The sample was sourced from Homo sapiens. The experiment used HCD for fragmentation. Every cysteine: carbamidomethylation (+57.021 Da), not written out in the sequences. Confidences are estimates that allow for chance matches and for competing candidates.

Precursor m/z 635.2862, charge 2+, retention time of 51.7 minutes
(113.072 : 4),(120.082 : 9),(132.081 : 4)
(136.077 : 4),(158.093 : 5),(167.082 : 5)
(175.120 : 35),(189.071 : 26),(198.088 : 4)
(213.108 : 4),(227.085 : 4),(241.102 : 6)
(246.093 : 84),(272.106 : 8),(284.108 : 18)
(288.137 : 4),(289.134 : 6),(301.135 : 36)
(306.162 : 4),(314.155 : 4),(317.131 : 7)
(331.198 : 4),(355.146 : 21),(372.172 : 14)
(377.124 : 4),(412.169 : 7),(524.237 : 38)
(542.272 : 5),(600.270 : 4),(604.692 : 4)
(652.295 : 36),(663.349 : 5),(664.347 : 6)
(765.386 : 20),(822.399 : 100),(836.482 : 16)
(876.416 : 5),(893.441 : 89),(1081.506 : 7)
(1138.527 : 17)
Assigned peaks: 175.120 [y1 +R]; 306.162 [y2 +M]; 524.237 [y4 +SM]; 652.295 [y5 +Q]; 765.386 [y6 +L]; 822.399 [y7 +G]; 893.441 [y8 +A]; 1081.506 [y10 +GM]; 1138.527 [y11 +G]; 189.071 [b2 +MG]; 246.093 [b3 +G]; 158.093 [y1-NH3]; 289.134 [y2-NH3]; 876.416 [y8-NH3]; 600.270 [b7-H2O]; 317.131 [internal GGMA]
Peptide: MGGMAGLQSMMR
ID confidence: 0.99
Not ruled out: n/a
Modified residues: none; Elemental formula: C49H88N16O15S4; Calculated monoisotopic mass: 1268.5498 Da; Bond coverage: 10 of 11; From protein: Signal recognition particle subunit SRP54 (SRP54, P61011); Location: 474-485; Neutral mass: 1268.558 Da; Order not shown by the fragments: S9-M10